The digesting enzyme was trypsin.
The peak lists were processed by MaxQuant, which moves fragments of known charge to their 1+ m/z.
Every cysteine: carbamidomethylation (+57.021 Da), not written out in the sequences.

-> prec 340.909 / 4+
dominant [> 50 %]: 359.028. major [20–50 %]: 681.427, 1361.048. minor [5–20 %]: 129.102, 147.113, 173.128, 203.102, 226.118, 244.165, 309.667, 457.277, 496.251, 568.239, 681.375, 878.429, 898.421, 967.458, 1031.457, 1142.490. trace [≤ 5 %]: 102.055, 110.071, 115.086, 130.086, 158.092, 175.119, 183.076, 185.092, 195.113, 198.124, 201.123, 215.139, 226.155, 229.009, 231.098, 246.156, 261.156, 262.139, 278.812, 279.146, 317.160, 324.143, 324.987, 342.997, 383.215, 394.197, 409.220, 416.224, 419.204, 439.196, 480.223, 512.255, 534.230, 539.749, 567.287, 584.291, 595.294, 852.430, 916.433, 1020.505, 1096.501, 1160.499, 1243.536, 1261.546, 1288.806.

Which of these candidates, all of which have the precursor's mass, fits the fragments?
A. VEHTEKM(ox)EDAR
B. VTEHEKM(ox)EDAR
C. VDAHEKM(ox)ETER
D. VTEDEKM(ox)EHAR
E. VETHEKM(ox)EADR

(D)
The b and y ion matches total 3 for A, 6 for B, 2 for C, 10 for D and 3 for E.

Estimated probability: 0.99
Fragment annotation:
* 1031.457 = y8
* 898.421 = y7-H2O
* 1142.490 = y9-H2O
* 967.458 = y8-CH4SO
* 173.128 = a2
* 158.092 = y1-NH3
* 1160.499 = y9
* 175.119 = y1
* 1261.546 = y10
* 110.071 = H immonium
* 1243.536 = y10-H2O
* 394.197 = y6++
* 916.433 = y7
* 1096.501 = y9-CH4SO
* 383.215 = y3
* 852.430 = y7-CH4SO
* 102.055 = E immonium
* 595.294 = y5-CH4SO
* 201.123 = b2
* 246.156 = y2
* 512.255 = y4